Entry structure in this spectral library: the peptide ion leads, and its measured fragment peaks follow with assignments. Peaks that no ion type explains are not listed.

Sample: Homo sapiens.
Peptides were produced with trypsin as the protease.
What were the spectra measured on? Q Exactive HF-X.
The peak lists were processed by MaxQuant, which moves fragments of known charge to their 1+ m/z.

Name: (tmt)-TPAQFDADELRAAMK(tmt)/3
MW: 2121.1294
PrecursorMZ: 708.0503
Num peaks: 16
120.08 11 immonium F
230.17 100 cleaved tag
297.16 8 PAQ internal
303.22 19 a(1)+
331.22 34 b(1)+
376.28 38 y(1)+
400.28 10 a(2)+
507.32 8 y(2)+
578.35 7 y(3)+
627.37 8 b(4)+
649.39 12 y(4)+
918.57 23 y(6)+
1047.62 28 y(7)+
1233.68 28 y(9)+
1791.93 43 y(14)+
2122.13 49 parent+
Assignment confidence: 0.99